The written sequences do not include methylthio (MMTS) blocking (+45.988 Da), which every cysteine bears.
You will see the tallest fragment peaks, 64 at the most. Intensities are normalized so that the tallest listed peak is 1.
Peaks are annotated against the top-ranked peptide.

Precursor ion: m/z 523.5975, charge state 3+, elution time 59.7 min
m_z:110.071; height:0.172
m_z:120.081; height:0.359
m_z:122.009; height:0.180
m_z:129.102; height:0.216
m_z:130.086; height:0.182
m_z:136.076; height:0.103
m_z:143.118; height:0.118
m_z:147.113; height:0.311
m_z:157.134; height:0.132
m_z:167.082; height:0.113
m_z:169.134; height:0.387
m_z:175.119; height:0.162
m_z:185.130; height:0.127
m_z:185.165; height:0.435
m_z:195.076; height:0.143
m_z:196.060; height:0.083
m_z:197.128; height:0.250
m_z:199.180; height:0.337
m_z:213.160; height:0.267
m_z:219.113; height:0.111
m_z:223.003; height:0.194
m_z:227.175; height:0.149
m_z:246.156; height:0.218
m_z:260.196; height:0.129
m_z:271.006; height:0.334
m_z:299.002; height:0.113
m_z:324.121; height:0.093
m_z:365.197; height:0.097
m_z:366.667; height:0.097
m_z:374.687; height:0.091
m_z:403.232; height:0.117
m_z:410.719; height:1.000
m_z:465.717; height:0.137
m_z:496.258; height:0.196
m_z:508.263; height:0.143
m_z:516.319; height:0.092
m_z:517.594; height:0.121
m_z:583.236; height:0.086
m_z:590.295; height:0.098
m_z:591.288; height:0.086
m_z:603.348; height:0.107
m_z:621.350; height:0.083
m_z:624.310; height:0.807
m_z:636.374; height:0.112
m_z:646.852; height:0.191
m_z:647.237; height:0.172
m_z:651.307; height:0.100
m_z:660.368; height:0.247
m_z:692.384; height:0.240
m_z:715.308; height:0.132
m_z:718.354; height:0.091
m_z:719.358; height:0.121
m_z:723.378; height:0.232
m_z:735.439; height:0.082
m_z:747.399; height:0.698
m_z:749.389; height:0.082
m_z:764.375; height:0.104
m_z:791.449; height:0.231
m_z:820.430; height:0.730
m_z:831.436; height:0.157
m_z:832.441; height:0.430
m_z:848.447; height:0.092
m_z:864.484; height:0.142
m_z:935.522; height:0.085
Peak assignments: Imm-H = 110.071 | y1-H2O = 129.102 | y1-NH3 = 130.086 | y1 = 147.113 | y2 = 260.196 | b6-H2O 2+ = 324.121 | b9-H2O 2+ = 465.717 | y4 = 508.263 | precursor-H2O 3+ = 517.594 | y5 = 621.350 | y12 2+ = 646.852 | b6-H2O = 647.237 | y6 = 692.384 | y7 = 791.449
Likeliest peptide: EM(ox)GGHHIVALCVLK [99%]
PTMs: oxidation on M2
Monoisotopic mass: 1567.7673 Da
Mass error: +2.1 ppm
Share of listed intensity explained: 18%
Bonds covered: 7 of 13
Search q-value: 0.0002
Likely interfering peptide: CCSGSLVER, 2+, precursor 523.20. Ions: y1 = 175.119 | b2 = 299.002 | y3 = 403.232 | y5 = 603.348 | y6 = 660.368 | y7 = 747.399

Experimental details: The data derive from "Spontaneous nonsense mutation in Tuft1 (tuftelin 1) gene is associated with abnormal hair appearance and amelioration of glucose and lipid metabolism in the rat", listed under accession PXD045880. The sample is from Rattus norvegicus. Sample conditions: strain: BXH6 recombinant inbred; material: liver; genotype: wild type. Proteolysis: trypsin. Fragment spectra were generated by HCD and measured on Orbitrap Exploris 480.